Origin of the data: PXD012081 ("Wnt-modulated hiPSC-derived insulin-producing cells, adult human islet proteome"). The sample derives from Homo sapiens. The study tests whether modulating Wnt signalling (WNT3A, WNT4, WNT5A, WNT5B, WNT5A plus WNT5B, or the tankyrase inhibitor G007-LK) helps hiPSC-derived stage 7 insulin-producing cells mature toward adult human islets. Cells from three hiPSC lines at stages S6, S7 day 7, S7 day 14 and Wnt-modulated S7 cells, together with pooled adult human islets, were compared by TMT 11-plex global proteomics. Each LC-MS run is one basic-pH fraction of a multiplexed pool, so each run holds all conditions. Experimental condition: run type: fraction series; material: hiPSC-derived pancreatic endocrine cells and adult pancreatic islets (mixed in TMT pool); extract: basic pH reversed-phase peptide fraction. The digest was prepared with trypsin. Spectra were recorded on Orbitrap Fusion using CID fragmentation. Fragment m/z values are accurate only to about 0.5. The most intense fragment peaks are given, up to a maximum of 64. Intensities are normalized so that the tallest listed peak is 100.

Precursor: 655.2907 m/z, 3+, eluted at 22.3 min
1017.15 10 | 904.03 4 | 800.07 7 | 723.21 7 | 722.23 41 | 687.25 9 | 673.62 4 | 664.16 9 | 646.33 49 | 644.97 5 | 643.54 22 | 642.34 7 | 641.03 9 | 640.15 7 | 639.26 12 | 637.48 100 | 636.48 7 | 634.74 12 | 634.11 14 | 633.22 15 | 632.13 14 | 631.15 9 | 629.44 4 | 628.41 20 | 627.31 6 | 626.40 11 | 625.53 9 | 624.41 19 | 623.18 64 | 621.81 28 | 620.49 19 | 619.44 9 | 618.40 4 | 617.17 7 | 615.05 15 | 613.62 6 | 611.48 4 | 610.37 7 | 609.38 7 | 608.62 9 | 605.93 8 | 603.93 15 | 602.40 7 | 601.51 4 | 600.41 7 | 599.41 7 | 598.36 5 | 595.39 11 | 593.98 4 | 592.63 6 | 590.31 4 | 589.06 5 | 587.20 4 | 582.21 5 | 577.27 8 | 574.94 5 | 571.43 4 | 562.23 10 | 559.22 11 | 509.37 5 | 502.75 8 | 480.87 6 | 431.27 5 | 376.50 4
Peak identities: y_7^2 at 480.87 | b_7^2 at 502.75 | y_8^2 at 509.37 | y_4 at 559.22 | b_3 at 562.23 | y_10^2 at 621.81 | b_9^2 at 639.26 | y_5 at 687.25 | b_4 at 722.23 | b_4 iso1 at 723.21
Top hit: (+229.16)-C(+57.02)TAC(+57.02)PQGC(+57.02)LQC(+57.02)SHR [0.90]
Mods: a TMT 6/10/11-plex tag on the N-terminus, carbamidomethylation on C1, carbamidomethylation on C4, carbamidomethylation on C8 and carbamidomethylation on C11
Monoisotopic mass: 1962.8484 Da
Mass error: +1.0 ppm
Protein: Extracellular matrix organizing protein FRAS1 (FRAS1, Q86XX4)
Protein positions: 1049-1062
Precursor neutral mass: 1962.850 Da
Stretches of unproven order: C1-A3, P5-Q6, C8-L9, C11-R14